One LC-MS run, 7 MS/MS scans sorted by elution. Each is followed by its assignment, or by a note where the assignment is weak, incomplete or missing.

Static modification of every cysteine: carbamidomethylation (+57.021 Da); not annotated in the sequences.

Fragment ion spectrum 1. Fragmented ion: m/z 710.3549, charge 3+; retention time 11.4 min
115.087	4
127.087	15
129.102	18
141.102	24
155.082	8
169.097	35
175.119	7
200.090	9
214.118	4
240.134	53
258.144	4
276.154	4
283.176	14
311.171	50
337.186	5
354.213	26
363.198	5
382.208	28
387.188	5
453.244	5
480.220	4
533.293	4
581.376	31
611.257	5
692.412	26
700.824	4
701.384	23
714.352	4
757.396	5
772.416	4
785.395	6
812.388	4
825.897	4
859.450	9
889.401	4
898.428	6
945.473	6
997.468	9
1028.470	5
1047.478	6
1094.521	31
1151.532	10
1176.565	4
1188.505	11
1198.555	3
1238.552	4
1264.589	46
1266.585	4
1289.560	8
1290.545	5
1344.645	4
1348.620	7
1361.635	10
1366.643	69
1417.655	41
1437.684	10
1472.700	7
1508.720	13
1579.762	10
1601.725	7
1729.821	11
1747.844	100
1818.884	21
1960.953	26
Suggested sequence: no peptide assigned

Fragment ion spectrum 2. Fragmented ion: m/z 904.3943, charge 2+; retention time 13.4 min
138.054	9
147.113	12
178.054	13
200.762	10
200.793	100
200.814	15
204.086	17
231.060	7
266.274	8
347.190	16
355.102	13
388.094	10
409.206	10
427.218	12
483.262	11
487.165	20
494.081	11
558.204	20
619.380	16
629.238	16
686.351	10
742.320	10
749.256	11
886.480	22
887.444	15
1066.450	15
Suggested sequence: no confident match

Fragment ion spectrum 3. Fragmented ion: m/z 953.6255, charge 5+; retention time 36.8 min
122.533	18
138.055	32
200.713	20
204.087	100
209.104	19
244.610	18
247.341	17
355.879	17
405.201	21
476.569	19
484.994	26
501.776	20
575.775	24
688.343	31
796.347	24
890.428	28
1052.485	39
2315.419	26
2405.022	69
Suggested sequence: unknown

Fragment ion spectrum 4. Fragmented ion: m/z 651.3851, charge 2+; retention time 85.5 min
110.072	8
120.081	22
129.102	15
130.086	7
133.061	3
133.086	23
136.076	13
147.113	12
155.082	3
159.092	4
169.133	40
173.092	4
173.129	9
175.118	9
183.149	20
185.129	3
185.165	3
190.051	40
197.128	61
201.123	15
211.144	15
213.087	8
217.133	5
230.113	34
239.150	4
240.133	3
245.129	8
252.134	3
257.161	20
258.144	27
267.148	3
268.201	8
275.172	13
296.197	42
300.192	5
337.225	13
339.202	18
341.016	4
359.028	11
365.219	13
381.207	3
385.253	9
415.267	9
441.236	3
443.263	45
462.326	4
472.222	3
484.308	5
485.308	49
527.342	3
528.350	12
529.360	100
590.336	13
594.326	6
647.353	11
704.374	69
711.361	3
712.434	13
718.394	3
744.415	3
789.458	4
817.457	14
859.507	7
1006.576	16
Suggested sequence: no peptide assigned

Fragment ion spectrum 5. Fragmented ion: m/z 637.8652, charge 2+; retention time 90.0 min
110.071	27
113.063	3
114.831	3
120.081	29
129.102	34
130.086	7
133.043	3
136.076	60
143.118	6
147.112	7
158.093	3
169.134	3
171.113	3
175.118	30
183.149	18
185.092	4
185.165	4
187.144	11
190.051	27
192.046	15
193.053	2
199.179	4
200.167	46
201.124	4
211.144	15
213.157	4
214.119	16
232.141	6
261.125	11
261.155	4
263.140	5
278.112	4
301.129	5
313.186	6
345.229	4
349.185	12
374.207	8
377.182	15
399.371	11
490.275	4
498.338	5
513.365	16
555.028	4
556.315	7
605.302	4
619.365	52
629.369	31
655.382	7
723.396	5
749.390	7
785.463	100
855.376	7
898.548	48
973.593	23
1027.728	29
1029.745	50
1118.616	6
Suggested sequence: no peptide assigned

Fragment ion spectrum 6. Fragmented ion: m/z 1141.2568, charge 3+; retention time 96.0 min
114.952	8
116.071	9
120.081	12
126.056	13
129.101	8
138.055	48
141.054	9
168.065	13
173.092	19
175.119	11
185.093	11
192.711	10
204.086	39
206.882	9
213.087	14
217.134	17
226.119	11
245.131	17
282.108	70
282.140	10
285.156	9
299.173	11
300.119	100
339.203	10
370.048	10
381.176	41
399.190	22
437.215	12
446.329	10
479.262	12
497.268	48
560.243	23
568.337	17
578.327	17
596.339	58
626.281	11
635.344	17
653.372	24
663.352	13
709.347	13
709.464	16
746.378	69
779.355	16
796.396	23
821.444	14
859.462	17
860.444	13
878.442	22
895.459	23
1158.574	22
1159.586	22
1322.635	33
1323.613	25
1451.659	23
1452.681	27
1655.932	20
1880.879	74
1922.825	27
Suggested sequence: no confident match

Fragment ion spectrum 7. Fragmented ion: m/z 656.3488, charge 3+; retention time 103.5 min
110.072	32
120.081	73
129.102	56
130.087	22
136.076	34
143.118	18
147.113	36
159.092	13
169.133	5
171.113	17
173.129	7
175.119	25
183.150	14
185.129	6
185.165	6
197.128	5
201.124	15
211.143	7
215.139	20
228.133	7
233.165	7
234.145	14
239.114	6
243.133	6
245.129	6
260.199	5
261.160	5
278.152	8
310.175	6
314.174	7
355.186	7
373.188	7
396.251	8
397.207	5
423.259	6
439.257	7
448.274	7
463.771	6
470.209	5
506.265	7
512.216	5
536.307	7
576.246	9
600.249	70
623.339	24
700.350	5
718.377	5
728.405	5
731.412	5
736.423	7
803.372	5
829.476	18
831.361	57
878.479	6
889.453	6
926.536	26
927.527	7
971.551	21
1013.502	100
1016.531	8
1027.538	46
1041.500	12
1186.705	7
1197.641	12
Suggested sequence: no reliable match

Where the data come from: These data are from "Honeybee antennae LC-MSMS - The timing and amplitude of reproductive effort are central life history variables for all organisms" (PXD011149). Sample species: Apis mellifera. Protein cleavage by trypsin. Spectrometer: Q Exactive.